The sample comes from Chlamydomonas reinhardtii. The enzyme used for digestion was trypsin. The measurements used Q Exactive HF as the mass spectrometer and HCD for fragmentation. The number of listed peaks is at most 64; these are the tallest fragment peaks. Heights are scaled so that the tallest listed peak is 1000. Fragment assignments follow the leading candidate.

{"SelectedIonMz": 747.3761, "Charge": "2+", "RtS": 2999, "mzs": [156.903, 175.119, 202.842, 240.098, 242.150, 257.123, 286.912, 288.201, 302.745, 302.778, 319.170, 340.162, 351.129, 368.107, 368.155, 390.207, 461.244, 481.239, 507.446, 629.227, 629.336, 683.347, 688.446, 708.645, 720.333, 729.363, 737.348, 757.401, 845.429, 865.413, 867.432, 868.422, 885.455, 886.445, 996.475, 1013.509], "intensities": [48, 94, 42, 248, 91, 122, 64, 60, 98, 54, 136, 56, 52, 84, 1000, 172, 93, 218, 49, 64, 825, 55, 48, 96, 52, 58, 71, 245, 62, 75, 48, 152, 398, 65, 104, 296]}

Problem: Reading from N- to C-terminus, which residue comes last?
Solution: Arginine (R)

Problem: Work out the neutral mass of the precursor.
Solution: First m/z − 1.00728, then × 2: 1492.738 Da.

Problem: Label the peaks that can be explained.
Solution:
175.119 → y1 +R
319.170 → y3 +SG
390.207 → y4 +A
461.244 → y5 +A
629.336 → y7 +PA
757.401 → y8 +Q
885.455 → y9 +Q
1013.509 → y10 +Q
240.098 → b2 +(-17.03)-QQ
368.155 → b3 +Q
481.239 → b4 +L
737.348 → b6 +QQ
865.413 → b7 +Q
867.432 → y9-18
868.422 → y9-17
996.475 → y10-17
683.347 → y13-17(2+)
351.129 → b3-17
720.333 → b6-17
340.162 → a3
242.150 → internal-QL
257.123 → internal-QQ

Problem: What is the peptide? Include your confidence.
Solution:
1) (-17.03)-QQQLQQQPAAASGR (99%)

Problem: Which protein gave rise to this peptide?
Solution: Chromatin assembly factor 1 subunit A dimerization domain-containing protein (CHLRE_12g550152v5, A0A2K3D677), residues 1013 to 1026.

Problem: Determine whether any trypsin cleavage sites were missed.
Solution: None.

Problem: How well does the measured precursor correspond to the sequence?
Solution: The theoretical m/z is 747.3764, which gives an error of -0.4 ppm.

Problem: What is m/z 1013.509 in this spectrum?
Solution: m/z 1013.509, ion y10, the last 10 residues (QQQPAAASGR), charge 1+.